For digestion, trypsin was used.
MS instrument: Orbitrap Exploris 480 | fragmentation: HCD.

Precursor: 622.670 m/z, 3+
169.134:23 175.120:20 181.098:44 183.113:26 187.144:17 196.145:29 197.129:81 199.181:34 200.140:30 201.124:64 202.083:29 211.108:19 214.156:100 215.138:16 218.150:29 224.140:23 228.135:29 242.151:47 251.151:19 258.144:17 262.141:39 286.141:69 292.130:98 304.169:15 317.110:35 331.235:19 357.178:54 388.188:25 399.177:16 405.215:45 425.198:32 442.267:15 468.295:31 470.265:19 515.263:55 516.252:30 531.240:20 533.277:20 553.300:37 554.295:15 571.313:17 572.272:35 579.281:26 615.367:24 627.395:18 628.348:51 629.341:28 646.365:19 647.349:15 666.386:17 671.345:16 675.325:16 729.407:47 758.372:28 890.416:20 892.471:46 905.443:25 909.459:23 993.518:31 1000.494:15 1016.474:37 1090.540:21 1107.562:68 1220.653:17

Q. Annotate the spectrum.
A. {"y2": 218.150, "y3": 331.235, "y4": 468.295, "y5": 615.367, "y6": 729.407, "y7": 892.471, "y8": 993.518, "y9": 1107.562, "y10": 1220.653, "b2": 242.151, "b3": 405.215, "b4": 533.277, "y2-H2O": 200.140, "y2-NH3": 201.124, "y9-NH3": 1090.540, "b2-H2O": 224.140, "b3-NH3": 388.188, "b4-H2O": 515.263, "b4-NH3": 516.252, "b5-H2O": 628.348, "a2": 214.156, "internal IN": 228.135, "internal HL": 251.151, "internal YQ": 292.130, "internal NFH": 399.177, "internal LINT": 442.267}

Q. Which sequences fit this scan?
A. QIYQLINTYNFHLAK (confidence 0.99)